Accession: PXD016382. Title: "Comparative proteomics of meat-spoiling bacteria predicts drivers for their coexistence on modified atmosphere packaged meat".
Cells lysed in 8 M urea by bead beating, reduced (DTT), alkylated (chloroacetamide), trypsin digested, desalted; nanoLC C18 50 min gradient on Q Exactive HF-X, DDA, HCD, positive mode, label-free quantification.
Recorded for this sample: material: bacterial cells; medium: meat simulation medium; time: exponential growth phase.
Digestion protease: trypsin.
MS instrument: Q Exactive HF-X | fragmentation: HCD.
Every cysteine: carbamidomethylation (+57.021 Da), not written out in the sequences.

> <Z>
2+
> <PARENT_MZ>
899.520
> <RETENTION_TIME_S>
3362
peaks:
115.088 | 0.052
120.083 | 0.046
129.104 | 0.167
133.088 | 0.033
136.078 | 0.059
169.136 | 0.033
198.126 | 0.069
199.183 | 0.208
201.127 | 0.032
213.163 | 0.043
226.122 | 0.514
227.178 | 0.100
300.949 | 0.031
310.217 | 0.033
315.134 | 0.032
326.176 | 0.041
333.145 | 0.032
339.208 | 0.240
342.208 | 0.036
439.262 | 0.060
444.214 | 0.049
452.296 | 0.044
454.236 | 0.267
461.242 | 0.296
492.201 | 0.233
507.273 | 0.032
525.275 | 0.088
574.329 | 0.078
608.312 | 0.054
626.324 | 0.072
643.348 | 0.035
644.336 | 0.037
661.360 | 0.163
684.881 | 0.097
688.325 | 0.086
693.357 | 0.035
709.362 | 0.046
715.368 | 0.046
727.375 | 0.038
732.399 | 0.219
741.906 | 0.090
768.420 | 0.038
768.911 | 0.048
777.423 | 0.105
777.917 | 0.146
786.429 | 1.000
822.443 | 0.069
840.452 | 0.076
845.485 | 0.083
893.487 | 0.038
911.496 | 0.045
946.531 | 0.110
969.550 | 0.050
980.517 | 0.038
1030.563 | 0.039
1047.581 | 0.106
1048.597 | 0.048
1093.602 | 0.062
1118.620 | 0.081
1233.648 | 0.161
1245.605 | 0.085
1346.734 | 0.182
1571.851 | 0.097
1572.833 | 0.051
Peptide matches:
1. LLPQLDATTIASIKENA - 0.99
Mods: none
Calculated mass: 1796.9884 Da
Matched intensity: 70%
Bond coverage: 12 of 16
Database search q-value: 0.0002
Measured neutral mass: 1797.025 Da
Peak labels:
- internal PQ-CO, 198.126
- a2+, 199.183
- internal SI, 201.127
- internal PQ, 226.122
- b2+, 227.178
- y3-H2O+, 315.134
- y3+, 333.145
- internal LPQ, 339.208
- y4-NH3+, 444.214
- b4+, 452.296
- internal PQLD, 454.236
- y4+, 461.242
- internal PQLDA, 525.275
- y5+, 574.329
- internal PQLDAT, 626.324
- y6-H2O+, 643.348
- y6-NH3+, 644.336
- y6+, 661.360
- y7-NH3+, 715.368
- y7+, 732.399
- y15-H2O++, 777.423
- y15-NH3++, 777.917
- y15++, 786.429
- y8+, 845.485
- y9+, 946.531
- y10-NH3+, 1030.563
- y10+, 1047.581
- y11+, 1118.620
- y12+, 1233.648
- y13+, 1346.734
- y15+, 1571.851